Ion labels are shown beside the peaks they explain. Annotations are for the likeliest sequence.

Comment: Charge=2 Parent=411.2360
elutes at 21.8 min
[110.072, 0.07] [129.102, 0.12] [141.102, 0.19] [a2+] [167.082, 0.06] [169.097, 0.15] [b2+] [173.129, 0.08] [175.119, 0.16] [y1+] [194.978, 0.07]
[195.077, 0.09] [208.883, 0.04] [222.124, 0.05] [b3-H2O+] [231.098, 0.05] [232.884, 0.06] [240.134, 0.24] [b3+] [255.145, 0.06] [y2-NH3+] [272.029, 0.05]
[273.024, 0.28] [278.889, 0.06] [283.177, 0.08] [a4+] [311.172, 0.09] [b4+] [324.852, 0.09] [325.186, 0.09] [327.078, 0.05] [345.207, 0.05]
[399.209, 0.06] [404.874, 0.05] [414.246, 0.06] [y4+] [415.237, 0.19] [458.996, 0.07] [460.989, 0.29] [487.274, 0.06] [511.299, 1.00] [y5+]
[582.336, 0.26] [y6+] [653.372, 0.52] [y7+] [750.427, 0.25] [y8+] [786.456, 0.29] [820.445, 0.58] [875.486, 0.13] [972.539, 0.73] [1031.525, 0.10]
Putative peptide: APAAPAAPR
Confidence: low
Close rivals: APAAPPAAR, low
Measured neutral mass: 820.457 Da

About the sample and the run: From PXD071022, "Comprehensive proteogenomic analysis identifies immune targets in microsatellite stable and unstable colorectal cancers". This one is from Homo sapiens. Sample conditions: material: primary tumor tissue (colon); clinical group: colorectal adenocarcinoma; extract: HLA class I peptides (W6/32 immunoprecipitation). Enzyme: none (no digestion step). Acquisition instrument: Orbitrap Ascend.